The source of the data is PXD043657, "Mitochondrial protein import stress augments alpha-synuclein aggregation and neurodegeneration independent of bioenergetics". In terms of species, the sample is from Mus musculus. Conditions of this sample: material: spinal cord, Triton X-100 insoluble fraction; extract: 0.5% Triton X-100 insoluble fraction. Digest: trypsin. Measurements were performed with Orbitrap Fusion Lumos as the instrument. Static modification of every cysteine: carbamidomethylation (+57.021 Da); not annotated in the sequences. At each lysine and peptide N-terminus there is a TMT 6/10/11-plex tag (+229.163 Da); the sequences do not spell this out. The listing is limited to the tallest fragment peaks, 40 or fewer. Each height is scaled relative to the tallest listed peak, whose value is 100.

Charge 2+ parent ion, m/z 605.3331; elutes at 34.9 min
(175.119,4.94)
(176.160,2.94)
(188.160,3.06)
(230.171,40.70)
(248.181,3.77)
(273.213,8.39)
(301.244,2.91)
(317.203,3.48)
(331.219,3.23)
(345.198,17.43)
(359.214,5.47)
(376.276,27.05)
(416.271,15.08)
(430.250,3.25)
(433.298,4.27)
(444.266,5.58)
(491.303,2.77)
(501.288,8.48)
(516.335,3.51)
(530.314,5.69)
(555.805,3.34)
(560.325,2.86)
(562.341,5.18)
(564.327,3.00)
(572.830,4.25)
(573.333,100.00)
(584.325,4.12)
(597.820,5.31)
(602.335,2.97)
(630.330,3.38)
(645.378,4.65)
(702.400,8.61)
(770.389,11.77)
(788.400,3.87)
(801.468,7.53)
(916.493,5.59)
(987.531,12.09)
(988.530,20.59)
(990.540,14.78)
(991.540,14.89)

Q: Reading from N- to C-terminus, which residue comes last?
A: Lysine, symbol K.

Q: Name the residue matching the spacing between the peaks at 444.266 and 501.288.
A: The peaks are 57.022 apart, matching glycine (G) with residue mass 57.021.

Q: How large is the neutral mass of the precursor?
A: Evaluating 2 × (m/z − 1.00728) gives 1208.652 Da.

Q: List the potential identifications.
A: DVGM[+15.9949]ADK [98%]

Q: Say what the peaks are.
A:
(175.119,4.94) [?]
(176.160,2.94) [?]
(188.160,3.06) [?]
(230.171,40.70) [intact tag]
(248.181,3.77) [?]
(273.213,8.39) [?]
(301.244,2.91) [?]
(317.203,3.48) [a1]
(331.219,3.23) [?]
(345.198,17.43) [b1]
(359.214,5.47) [?]
(376.276,27.05) [y1]
(416.271,15.08) [a2]
(430.250,3.25) [?]
(433.298,4.27) [?]
(444.266,5.58) [b2]
(491.303,2.77) [y2]
(501.288,8.48) [b3]
(516.335,3.51) [?]
(530.314,5.69) [?]
(555.805,3.34) [?]
(560.325,2.86) [?]
(562.341,5.18) [y3]
(564.327,3.00) [?]
(572.830,4.25) [?]
(573.333,100.00) [p-CH4SO(2+)]
(584.325,4.12) [b4-CH4SO]
(597.820,5.31) [?]
(602.335,2.97) [?]
(630.330,3.38) [?]
(645.378,4.65) [y4-CH4SO]
(702.400,8.61) [y5-CH4SO]
(770.389,11.77) [b6-CH4SO]
(788.400,3.87) [?]
(801.468,7.53) [y6-CH4SO]
(916.493,5.59) [?]
(987.531,12.09) [?]
(988.530,20.59) [?]
(990.540,14.78) [?]
(991.540,14.89) [?]

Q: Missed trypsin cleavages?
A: Missed cleavages: none.

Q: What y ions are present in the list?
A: y1, y2 and y3.

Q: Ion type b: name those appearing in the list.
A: b1, b2 and b3.